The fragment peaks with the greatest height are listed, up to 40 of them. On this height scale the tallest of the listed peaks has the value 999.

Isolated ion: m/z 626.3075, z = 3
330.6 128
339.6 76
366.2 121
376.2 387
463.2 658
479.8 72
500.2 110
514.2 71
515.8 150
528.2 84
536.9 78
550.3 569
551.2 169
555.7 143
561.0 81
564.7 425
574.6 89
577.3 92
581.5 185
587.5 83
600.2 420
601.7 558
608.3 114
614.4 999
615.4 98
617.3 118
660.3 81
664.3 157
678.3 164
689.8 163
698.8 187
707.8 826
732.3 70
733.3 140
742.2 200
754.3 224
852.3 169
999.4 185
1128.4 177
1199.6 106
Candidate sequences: {"(tmt)-TQS(ph)PEFEAQSSK(tmt)": "70%", "(tmt)-T(ph)QSPEFEAQSSK(tmt)": "25%"}
Protein match: Zinc finger protein 768 (ZNF768, Q9H5H4); Measured neutral mass: 1875.901 Da
Interpreted peaks (first sequence): 376.2 [y1 +K(tmt)] | 463.2 [y2 +S] | 550.3 [y3 +S] | 678.3 [y4 +Q] | 339.6 [y4²⁺] | 852.3 [b5] | 999.4 [b6 +F] | 500.2 [b6²⁺] | 1128.4 [b7 +E] | 564.7 [b7²⁺] | 1199.6 [b8 +A] | 600.2 [b8²⁺] | 664.3 [b9²⁺ +Q] | 707.8 [b10²⁺ +S] | 660.3 [y4-H2O] | 732.3 [y5-NH3] | 617.3 [y9-H2O²⁺] | 528.2 [b3-H3PO4] | 608.3 [b3-H2O] | 754.3 [b5-H3PO4] | 515.8 [b7-H3PO4²⁺] | 555.7 [b7-H2O²⁺] | 698.8 [b10-H2O²⁺] | 742.2 [b11-H2O²⁺]

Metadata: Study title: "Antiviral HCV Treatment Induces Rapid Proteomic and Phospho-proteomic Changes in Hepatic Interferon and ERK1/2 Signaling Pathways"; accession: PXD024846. Sample organism: Homo sapiens. Sample conditions: material: liver biopsy; clinical group: chronic hepatitis C virus infection; treatment: before and after direct-acting antiviral therapy mixed in TMT plex. Analysis was carried out on Orbitrap Fusion. Fragment masses are of low resolution, good to about 0.5 m/z.